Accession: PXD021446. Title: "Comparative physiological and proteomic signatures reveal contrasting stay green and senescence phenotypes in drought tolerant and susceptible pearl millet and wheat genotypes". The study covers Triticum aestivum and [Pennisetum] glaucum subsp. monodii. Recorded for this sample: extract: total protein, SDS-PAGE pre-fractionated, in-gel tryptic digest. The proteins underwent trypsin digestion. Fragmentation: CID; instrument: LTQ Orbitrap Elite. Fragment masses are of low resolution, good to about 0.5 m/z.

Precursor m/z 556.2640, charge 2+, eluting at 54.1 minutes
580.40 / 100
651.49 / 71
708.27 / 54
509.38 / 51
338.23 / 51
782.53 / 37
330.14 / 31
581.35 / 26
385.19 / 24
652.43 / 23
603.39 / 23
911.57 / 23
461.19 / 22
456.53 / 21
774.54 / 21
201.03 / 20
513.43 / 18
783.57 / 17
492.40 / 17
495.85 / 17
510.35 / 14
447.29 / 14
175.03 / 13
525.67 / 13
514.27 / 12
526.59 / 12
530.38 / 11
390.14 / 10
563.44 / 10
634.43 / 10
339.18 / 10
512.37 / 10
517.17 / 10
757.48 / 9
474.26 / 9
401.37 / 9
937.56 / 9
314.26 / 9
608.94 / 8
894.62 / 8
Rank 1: AEEMAAK(carb)YR (prob. 90%)
Modifications: carbamylation on K7
Elemental formula: C46H74N14O16S
Precursor error: +0.6 ppm
Intensity explained: 71%
Precursor neutral mass: 1110.513 Da
Fragment matches: y4 580.40; y5 651.49; y3 509.38; y2 338.23; y6 782.53; b3 330.14; y4 iso1 581.35; y5 iso1 652.43; b6 603.39; y7 911.57; b4 461.19; y7++ 456.53; b7 774.54; b2 201.03; y6 iso1 783.57; y3-NH3 492.40; y3 iso1 510.35; y1 175.03; y4-NH3 563.44; y5-NH3 634.43; b7-NH3 757.48; b8 937.56